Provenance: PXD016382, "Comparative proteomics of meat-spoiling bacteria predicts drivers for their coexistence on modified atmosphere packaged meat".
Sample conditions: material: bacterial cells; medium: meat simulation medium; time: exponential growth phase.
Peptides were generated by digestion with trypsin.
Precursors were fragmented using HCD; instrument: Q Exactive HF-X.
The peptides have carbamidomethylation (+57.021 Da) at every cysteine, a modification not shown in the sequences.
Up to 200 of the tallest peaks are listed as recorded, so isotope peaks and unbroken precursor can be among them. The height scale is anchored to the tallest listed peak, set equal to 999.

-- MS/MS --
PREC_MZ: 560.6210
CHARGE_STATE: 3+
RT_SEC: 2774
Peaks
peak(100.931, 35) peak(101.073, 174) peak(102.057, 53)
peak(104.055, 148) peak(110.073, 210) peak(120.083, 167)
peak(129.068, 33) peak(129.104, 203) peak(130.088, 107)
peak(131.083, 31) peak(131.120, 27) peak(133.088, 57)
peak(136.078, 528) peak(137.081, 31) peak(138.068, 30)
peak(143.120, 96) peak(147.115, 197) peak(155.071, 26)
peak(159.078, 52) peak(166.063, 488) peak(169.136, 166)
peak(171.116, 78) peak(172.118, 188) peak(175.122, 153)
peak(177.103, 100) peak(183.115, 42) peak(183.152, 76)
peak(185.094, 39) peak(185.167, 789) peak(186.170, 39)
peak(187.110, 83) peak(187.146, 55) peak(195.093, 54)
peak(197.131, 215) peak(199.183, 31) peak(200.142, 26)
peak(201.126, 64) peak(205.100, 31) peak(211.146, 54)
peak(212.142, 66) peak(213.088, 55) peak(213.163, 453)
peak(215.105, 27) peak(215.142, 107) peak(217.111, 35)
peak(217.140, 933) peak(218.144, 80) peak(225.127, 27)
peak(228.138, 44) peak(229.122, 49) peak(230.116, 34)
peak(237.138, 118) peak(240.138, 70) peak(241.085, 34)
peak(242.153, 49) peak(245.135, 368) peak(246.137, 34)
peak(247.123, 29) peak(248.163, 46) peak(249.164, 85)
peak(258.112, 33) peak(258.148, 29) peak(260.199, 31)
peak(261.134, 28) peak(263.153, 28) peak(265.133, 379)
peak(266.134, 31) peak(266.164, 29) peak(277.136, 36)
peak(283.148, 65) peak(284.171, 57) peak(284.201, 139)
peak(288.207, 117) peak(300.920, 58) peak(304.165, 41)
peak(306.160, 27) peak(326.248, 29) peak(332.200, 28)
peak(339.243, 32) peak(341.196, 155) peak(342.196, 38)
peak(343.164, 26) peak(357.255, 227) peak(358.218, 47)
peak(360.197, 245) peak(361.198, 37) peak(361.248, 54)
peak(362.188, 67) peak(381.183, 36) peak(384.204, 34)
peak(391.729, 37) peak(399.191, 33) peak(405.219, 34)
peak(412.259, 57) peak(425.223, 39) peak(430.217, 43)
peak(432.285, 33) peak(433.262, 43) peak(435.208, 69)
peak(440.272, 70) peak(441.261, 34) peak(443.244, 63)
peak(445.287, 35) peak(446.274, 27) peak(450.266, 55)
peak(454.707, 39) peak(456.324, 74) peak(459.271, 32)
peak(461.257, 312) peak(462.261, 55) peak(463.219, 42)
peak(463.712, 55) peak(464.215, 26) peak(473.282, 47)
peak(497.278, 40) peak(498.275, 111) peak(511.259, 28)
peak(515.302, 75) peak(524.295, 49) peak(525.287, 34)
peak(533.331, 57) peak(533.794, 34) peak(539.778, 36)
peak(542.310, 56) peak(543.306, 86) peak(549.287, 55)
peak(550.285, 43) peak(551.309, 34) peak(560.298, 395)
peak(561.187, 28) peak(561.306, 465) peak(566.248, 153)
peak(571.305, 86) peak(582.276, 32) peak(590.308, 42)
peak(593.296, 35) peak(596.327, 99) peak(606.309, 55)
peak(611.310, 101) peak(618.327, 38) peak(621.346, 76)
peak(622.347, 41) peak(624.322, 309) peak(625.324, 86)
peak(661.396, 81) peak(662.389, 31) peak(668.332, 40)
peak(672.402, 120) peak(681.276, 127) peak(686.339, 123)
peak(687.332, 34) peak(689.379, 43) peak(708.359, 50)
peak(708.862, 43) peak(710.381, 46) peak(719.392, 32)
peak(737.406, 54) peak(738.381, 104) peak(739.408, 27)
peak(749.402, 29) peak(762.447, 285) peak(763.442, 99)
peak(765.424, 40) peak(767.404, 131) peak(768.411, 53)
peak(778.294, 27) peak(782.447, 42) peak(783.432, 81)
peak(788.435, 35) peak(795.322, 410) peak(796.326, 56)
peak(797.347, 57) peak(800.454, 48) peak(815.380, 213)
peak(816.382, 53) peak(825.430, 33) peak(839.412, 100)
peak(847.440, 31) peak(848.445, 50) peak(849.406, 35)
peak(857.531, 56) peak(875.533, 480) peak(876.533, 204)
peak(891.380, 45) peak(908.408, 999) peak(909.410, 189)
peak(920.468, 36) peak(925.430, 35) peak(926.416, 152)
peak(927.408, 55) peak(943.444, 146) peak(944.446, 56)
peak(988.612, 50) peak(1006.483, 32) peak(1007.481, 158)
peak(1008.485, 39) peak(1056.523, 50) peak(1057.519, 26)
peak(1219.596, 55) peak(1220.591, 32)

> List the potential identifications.
[Formyl]-HVPVYIQEDMVGHK
Probability: 90%

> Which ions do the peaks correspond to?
[(147.115, "y1"), (284.171, "y2"), (341.196, "y3"), (440.272, "y4"), (571.305, "y5"), (686.339, "y6"), (815.380, "y7"), (943.444, "y8"), (1056.523, "y9"), (1219.596, "y10"), (708.359, "y12^2"), (166.063, "b1"), (265.133, "b2"), (362.188, "b3"), (461.257, "b4"), (624.322, "b5"), (737.406, "b6"), (129.104, "y1-H2O"), (130.088, "y1-NH3"), (266.164, "y2-H2O"), (668.332, "y6-H2O"), (399.191, "y7-H2O^2"), (925.430, "y8-H2O"), (926.416, "y8-NH3"), (463.219, "y8-H2O^2"), (463.712, "y8-NH3^2"), (247.123, "b2-H2O"), (443.244, "b4-H2O"), (606.309, "b5-H2O"), (719.392, "b6-H2O"), (360.197, "b6-H2O^2"), (848.445, "b7-NH3"), (138.068, "a1"), (237.138, "a2"), (433.262, "a4"), (596.327, "a5"), (405.219, "int(YIQ)"), (473.282, "int(PVYI)"), (101.073, "Imm-Q"), (102.057, "Imm-E"), (104.055, "Imm-M"), (110.073, "Imm-H"), (136.078, "Imm-Y"), (137.081, "Imm-Y 13C"), (266.134, "b2 13C"), (342.196, "y3 13C"), (462.261, "b4 13C"), (464.215, "y8-NH3^2 13C"), (625.324, "b5 13C"), (708.862, "y12^2 13C"), (816.382, "y7 13C"), (944.446, "y8 13C"), (1057.519, "y9 13C"), (1220.591, "y10 13C")]